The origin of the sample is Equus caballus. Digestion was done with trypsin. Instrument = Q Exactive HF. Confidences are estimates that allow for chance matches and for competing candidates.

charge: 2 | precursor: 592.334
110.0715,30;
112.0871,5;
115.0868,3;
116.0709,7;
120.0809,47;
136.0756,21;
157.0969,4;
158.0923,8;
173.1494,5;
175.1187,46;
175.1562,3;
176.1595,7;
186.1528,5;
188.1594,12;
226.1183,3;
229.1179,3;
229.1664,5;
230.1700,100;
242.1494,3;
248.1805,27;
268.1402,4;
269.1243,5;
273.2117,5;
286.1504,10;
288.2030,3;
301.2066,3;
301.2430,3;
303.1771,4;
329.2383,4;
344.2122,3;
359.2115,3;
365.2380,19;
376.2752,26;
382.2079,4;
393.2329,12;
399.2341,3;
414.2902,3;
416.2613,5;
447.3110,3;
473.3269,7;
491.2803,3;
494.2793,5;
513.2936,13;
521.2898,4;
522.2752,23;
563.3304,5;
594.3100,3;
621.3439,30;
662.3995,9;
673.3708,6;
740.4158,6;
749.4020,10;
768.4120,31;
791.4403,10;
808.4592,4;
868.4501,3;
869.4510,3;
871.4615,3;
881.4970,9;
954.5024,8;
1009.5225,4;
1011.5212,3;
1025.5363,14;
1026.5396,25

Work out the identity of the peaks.
175.1187 is y1 | 303.1771 is y2 | 416.2613 is y3 | 563.3304 is y4 | 662.3995 is y5 | 791.4403 is y6 | 393.2329 is b1 | 522.2752 is b2 | 621.3439 is b3 | 768.4120 is b4 | 881.4970 is b5 | 158.0923 is y1-NH3 | 286.1504 is y2-NH3 | 399.2341 is y3-NH3 | 365.2380 is a1 | 494.2793 is a2 | 740.4158 is a4 | 229.1179 is int(EV) | 242.1494 is int(LQ) | 112.0871 is imm R-NH3 | 120.0809 is imm F | 136.0756 is imm Y | 230.1700 is cleaved tag

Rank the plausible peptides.
[TMT6plex]-YEVFLQR [very strong]

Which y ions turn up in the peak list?
y1, y2, y3, y4, y5 and y6.

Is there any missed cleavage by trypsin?
No missed sites.

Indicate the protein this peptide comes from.
Unconventional myosin-Ic (MYO1C, A0A9L0RPC6), residues 694 to 700.

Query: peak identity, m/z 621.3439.
m/z 621.3439 = b3; the first 3 residues (YEV), charge 1+.